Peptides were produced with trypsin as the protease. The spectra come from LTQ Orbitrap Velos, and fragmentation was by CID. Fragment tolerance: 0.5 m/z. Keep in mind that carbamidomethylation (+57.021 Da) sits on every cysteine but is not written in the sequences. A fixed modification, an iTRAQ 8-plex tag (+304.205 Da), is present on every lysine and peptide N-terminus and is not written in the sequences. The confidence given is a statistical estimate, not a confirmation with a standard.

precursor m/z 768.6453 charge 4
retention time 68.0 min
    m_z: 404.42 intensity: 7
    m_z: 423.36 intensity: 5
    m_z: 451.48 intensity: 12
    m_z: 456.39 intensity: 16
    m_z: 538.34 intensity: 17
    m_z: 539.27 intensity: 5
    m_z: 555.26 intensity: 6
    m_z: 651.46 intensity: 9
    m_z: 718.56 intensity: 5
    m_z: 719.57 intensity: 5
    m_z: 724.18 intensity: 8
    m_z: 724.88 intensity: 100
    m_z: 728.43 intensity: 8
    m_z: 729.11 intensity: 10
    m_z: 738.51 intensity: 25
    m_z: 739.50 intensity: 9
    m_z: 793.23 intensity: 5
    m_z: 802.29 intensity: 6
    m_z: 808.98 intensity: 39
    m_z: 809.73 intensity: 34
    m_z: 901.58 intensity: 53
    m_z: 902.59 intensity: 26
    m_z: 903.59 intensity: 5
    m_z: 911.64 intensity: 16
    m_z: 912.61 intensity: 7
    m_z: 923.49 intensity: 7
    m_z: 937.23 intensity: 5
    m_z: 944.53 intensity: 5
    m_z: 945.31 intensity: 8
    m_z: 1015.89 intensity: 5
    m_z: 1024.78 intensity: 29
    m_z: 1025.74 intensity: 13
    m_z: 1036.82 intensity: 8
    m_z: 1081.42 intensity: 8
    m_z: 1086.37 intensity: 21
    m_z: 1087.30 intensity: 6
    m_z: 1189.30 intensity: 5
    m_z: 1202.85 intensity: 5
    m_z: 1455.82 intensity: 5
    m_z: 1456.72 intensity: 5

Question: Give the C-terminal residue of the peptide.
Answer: Arginine, R.

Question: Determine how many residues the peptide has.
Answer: 20 residues.

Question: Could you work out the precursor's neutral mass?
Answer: Subtract 1.00728 from the m/z and multiply the result by 4: 3070.552 Da.

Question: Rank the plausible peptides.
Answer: VTENYLCKPEDNVYSIDFTR (confident, 99%)

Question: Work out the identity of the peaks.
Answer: y7 (901.58), b8²⁺ (808.98), y14²⁺ or b6 (1024.78), y7 13C (902.59), y6 (738.51), b13²⁺ (1086.37), y4 (538.34), b5²⁺ (456.39), b5 (911.64), y7²⁺ (451.48), y5 (651.46), y6 13C (739.50), b12²⁺ (1036.82), y12²⁺ (728.43), y15²⁺ (1081.42), b1 (404.42), b5 13C (912.61), y12 (1455.82), y3 (423.36), y4 13C (539.27), y13²⁺ (944.53), y12 13C (1456.72)

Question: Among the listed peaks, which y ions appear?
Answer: y3, y4, y5, y6, y7, y12, y13 and y15.

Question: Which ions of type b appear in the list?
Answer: b1, b5, b8, b12 and b13.